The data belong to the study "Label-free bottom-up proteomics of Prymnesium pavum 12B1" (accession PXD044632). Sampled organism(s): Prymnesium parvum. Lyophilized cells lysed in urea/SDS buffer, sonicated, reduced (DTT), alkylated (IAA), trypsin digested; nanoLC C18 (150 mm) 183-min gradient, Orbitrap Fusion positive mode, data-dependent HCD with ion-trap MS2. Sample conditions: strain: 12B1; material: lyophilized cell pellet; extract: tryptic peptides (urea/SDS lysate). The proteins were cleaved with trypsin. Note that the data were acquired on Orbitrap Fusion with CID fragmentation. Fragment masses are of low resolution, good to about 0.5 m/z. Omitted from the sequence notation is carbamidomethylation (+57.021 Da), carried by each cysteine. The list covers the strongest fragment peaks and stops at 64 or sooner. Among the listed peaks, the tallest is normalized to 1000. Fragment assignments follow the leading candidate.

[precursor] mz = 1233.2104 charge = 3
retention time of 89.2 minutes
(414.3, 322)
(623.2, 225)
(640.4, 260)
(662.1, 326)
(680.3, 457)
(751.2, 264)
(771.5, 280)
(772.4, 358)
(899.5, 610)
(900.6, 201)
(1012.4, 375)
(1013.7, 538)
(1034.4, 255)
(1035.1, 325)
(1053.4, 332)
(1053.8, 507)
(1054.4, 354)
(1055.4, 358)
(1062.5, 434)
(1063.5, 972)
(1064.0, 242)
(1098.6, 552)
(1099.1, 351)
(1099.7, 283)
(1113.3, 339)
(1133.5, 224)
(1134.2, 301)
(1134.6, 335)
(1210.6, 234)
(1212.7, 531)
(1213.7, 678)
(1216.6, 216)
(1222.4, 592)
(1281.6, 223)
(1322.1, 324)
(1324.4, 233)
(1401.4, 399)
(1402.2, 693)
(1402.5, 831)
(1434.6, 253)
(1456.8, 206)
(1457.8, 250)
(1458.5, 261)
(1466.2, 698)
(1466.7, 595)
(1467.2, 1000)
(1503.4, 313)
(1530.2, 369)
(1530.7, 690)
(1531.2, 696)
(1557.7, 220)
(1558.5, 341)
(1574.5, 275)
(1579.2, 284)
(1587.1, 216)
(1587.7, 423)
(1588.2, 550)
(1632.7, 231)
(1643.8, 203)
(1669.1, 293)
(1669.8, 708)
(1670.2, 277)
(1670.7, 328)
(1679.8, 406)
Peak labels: 414.3: y4, 771.5: y7, 899.5: y8, 1012.4: y9, 1212.7: y11, 1034.4: y19++, 1062.5: y20++, 1133.5: y22++, 1401.4: y26++, 1587.1: y30++, 1503.4: b14, 1574.5: b15, 1054.4: b20++, 1456.8: y27-H2O++, 623.2: b6-NH3, 751.2: b8-NH3, 1557.7: b15-NH3, 1669.1: b32-H2O++, 640.4: b6 or y6-NH3, 900.6: y8 isotope
Best match: ASGFYNGAECTCNAAGTCQSAGHISIIQNGWAPAR [highly likely, 90%]
Modifications: only the fixed ones; Molecular formula: C154H233N49O52S3; Calculated mass: 3696.6256 Da; Precursor error: -4.4 ppm; Intensity explained: 25%; Backbone bonds with an ion: 12 of 34; Organism: Prymnesium parvum; Neutral mass: 3696.609 Da; Order not fixed by the main ion series: A1-Y5, N6-E9, C10-N13, T17-S20, A21-I24, S25-I26, N29-W31, A32-R35